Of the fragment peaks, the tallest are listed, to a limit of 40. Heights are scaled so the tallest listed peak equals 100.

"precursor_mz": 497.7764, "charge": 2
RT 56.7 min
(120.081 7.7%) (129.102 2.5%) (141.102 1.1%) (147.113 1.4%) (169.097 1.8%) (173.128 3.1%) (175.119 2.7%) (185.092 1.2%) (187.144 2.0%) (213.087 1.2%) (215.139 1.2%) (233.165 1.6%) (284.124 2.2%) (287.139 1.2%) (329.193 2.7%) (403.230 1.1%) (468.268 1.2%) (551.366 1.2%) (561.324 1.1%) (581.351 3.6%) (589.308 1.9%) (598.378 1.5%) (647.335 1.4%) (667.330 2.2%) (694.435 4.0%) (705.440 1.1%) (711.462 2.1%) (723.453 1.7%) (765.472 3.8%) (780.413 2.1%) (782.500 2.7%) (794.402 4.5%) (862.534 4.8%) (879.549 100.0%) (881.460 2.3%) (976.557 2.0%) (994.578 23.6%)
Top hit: ITIYDEIK
P(correct): 90%
Other contenders: none
Modified residues: none; Molecular formula: C46H75N9O15; Calculated monoisotopic mass: 993.5383 Da; Precursor error: -0.0 ppm; Observed mass: 993.538 Da
Peak annotations:
- y1-H2O, 129.102
- y1, 147.113
- a2, 187.144
- b2, 215.139
- y5, 667.330
- y6, 780.413
- y7, 881.460

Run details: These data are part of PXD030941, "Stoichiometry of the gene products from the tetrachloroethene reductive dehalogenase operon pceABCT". Digestion of the proteins employed trypsin. Acquisition was done on Orbitrap Exploris 480.